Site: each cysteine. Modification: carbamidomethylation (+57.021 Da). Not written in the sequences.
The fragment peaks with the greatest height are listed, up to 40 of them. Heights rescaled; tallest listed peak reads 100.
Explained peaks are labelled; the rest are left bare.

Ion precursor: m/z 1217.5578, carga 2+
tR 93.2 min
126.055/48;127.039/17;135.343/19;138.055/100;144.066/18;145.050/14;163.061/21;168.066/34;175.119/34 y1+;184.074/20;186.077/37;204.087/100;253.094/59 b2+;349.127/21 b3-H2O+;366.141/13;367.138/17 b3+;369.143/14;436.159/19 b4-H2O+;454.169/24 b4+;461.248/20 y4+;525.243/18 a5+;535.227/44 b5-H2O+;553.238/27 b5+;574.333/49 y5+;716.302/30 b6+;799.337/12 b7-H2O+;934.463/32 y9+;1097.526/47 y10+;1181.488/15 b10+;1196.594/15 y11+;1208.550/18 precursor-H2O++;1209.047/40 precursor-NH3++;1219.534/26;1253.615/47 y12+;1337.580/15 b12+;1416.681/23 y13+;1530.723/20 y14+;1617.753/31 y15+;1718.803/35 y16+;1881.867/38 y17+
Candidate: HDNSVYTSNYGVYGSTDISAQR
Certainty: confident
PTMs: none; Molecular formula: C103H152N30O39; Theoretical neutral mass: 2433.0833 Da; Backbone bonds with an ion: 15 of 21; Measured neutral mass: 2433.101 Da; Order taken from the database: H1-D2, G14-D17, S19-Q21

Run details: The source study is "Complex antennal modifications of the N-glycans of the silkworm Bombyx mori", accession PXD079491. The sample analysed here came from Bombyx mori. The sample: extract: HILIC glycopeptide enrichment, trypsin in-solution digest. Proteins were proteolysed with trypsin. Instrument used: Q Exactive HF. Fragmentation used: HCD.